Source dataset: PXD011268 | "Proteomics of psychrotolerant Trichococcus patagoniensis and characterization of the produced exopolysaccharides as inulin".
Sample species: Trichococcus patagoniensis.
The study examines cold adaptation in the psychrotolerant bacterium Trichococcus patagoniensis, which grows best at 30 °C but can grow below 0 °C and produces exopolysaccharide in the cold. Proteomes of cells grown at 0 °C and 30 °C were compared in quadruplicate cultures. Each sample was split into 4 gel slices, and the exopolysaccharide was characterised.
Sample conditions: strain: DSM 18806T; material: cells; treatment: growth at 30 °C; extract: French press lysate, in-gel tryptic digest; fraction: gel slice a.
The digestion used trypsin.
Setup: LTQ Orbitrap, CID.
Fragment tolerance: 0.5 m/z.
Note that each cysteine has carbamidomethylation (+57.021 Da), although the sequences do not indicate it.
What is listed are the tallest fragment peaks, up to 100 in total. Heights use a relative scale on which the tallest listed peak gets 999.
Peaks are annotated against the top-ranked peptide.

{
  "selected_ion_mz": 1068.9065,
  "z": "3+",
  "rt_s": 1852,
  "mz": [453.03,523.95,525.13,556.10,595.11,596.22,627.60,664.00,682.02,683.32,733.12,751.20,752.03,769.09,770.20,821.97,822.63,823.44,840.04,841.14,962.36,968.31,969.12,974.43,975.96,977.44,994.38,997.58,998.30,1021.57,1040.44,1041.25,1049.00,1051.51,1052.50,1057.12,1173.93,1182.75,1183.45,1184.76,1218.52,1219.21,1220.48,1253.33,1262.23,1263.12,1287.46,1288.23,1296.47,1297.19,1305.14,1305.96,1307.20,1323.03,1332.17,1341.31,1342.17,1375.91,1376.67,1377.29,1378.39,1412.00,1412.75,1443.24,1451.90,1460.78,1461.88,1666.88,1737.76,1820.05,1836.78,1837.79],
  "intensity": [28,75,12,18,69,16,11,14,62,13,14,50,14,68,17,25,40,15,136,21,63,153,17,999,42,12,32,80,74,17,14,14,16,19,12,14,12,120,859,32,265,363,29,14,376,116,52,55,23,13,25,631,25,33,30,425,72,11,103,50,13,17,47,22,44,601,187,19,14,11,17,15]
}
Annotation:
m/z 1836.78: y18
m/z 968.31: y19++ +V
m/z 1183.45: y24++
m/z 1218.52: y25++ +A
m/z 1262.23: y26++ +S
m/z 1305.96: y27++ +S
m/z 1341.31: y28++ +A
m/z 1376.67: y29++ +A
m/z 1460.78: y31++ +PA
m/z 974.43: y31+++
m/z 997.58: y32+++ +A
m/z 453.03: b6
m/z 523.95: b7 +A
m/z 595.11: b8 +A
m/z 682.02: b9 +S
m/z 769.09: b10 +S
m/z 840.04: b11 +A
m/z 1296.47: y27-H2O++
m/z 751.20: b10-H2O
m/z 525.13: b7 13C
m/z 596.22: b8 13C
m/z 752.03: b10-H2O 13C
m/z 770.20: b10 13C
m/z 841.14: b11 13C
m/z 1837.79: y18 13C
Proposed sequence: AAAAPAAASSAPTSSGVVAAAANPNKQVLAMPSVR
ID confidence: strong
Modified residues: none; Theoretical neutral mass: 3203.6721 Da; Error: +8.0 ppm; Precursor neutral mass: 3203.698 Da